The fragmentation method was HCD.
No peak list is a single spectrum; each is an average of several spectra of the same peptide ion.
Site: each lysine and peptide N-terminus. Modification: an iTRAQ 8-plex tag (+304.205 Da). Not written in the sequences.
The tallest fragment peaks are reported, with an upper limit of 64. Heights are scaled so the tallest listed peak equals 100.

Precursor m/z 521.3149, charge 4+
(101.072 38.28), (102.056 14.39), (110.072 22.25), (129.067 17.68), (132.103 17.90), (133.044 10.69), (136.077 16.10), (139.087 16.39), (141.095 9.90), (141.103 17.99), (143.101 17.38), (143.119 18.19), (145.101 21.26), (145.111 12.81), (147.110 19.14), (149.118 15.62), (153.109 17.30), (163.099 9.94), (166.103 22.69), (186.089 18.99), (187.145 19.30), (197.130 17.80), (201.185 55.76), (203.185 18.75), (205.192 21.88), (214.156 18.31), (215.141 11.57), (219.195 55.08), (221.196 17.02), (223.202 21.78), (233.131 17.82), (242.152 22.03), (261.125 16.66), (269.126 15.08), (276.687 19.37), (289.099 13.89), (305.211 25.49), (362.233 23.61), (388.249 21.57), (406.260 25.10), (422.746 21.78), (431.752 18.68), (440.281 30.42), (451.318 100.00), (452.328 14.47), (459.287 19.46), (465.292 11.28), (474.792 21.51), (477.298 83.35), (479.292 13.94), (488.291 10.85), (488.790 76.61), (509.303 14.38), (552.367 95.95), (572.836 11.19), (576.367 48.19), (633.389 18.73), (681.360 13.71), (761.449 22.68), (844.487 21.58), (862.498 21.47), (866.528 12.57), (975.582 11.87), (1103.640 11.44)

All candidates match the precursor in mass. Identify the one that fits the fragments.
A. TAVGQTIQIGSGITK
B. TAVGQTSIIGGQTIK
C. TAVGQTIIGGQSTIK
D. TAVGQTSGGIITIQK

Best fit: A
Matched b and y ion counts: 12 for A, 7 for B, 8 for C and 7 for D.

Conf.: near certain, 99%
Explained peaks:
- 101.072: imm(Q)
- 276.687: y2^2
- 305.211: intact tag
- 406.260: b1
- 451.318: y1
- 452.328: y1 13C
- 459.287: b2-18
- 477.298: b2
- 552.367: y2
- 576.367: b3
- 633.389: b4
- 761.449: b5
- 844.487: b6-18
- 862.498: b6
- 866.528: y6
- 975.582: b7
- 1103.640: b8